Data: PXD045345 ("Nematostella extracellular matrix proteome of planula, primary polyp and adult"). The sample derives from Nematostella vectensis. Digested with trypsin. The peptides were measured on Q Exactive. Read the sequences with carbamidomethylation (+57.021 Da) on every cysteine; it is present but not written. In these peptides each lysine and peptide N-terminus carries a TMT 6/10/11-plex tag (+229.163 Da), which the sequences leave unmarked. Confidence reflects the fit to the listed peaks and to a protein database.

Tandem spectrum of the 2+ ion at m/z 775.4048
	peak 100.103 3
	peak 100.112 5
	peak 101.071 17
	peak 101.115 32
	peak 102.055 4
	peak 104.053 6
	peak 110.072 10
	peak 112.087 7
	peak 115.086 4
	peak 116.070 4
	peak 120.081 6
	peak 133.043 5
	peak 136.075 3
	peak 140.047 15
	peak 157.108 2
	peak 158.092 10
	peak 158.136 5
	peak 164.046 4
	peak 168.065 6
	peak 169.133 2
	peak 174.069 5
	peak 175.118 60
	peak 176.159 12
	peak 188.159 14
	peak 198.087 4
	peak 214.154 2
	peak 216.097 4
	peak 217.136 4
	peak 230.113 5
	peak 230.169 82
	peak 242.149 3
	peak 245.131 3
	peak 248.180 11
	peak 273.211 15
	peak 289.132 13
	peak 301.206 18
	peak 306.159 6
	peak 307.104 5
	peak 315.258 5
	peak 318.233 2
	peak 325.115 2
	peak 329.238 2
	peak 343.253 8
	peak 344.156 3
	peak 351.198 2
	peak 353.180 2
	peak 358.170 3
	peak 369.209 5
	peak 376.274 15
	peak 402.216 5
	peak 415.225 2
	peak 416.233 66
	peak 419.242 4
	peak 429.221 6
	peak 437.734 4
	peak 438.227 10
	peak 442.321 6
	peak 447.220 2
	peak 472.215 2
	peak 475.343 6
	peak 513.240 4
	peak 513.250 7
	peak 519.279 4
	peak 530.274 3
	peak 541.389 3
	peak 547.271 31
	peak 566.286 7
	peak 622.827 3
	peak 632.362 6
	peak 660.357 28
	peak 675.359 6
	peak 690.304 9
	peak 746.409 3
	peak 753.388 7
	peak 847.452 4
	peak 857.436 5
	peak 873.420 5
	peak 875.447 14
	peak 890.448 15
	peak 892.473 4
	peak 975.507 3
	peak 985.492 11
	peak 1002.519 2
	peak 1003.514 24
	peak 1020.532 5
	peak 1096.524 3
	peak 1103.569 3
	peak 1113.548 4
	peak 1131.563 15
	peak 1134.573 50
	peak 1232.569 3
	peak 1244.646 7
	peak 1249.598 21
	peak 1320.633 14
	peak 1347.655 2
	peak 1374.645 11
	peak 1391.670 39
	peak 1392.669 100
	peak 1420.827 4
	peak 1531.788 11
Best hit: ADMINTQQLMR 99%
Modifications: only the fixed ones
Calculated monoisotopic mass: 1548.7955 Da
Intensity explained: 54%
Backbone bonds with an ion: 8 of 10
Protein's organism: Nematostella vectensis
Stretches of unproven order: N5-T6
Interpreted peaks:
* 101.07 = imm Q
* 104.05 = imm M
* 112.09 = imm R-NH3
* 157.11 = y1-H2O
* 158.09 = y1-NH3
* 175.12 = y1
* 198.09 = NT-H2O internal
* 214.15 = QL-CO internal
* 216.10 = NT internal
* 217.14 = MI-CO internal
* 230.11 = TQ internal
* 230.17 = whole tag
* 242.15 = QL internal
* 245.13 = MI internal
* 273.21 = a1
* 289.13 = y2-NH3
* 301.21 = b1
* 306.16 = y2
* 344.16 = NTQ internal
* 358.17 = TQQ internal
* 402.22 = y3-NH3
* 416.23 = b2
* 419.24 = y3
* 472.22 = NTQQ internal
* 519.28 = a3
* 530.27 = y4-NH3
* 547.27 = b3
* 632.36 = a4
* 660.36 = b4
* 675.36 = y5
* 847.45 = a6
* 857.44 = b6-H2O
* 873.42 = y7-NH3
* 875.45 = b6
* 890.45 = y7
* 985.49 = b7-H2O
* 1103.57 = a8
* 1113.55 = b8-H2O
* 1131.56 = b8
* 1134.57 = y9
* 1232.57 = y10-NH3
* 1244.65 = b9
* 1249.60 = y10